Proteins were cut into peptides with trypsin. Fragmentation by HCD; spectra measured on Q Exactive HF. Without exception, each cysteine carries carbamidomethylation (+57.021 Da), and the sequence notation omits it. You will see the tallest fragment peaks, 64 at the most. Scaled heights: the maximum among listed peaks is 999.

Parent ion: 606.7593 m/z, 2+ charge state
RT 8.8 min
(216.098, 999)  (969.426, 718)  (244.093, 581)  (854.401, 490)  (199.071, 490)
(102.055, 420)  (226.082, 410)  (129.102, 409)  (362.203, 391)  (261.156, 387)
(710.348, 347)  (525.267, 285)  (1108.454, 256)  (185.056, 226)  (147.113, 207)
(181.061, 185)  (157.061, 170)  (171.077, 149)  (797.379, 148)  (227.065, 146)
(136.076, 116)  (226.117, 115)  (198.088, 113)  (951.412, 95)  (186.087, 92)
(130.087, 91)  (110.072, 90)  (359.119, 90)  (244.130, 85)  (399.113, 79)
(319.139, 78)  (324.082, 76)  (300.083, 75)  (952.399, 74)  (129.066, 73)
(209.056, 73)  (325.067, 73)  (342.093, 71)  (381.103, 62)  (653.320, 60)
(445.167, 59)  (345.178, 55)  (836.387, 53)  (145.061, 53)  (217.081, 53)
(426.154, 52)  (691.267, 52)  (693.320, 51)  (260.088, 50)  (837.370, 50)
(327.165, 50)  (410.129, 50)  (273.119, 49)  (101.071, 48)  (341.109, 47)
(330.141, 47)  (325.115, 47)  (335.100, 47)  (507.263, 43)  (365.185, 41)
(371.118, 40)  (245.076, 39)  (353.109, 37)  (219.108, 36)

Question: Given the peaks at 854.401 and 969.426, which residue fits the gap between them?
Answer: Spacing 115.025 -> aspartate (D), residue mass 115.027.

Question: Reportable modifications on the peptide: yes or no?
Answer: Nope.

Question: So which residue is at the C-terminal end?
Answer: Lysine, i.e. K.

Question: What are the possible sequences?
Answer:
1. NEDGSGQYTNK [near certain]

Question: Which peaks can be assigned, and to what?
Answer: [(216.098, "a2"), (969.426, "y9"), (244.093, "b2"), (854.401, "y8"), (102.055, "imm. E"), (226.082, "b2-H2O"), (129.102, "y1-H2O"), (362.203, "y3"), (261.156, "y2"), (710.348, "y6"), (525.267, "y4"), (147.113, "y1"), (797.379, "y7"), (227.065, "b2-NH3"), (136.076, "imm. Y"), (951.412, "y9-H2O"), (186.087, "int(GQ)"), (130.087, "y1-NH3"), (359.119, "b3"), (244.130, "y2-NH3"), (399.113, "b4-NH3"), (952.399, "y9-NH3"), (342.093, "b3-NH3"), (653.320, "y5"), (345.178, "y3-NH3"), (836.387, "y8-H2O"), (145.061, "int(GS)"), (217.081, "int(ED-CO)"), (693.320, "y6-NH3"), (260.088, "int(DGS)"), (837.370, "y8-NH3"), (327.165, "y5^2"), (273.119, "int(SGQ)"), (101.071, "imm. Q"), (341.109, "b3-H2O"), (330.141, "int(GSGQ)"), (245.076, "int(ED)")]

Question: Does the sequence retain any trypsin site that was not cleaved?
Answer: Count: 0.

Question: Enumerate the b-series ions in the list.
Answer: b2 and b3.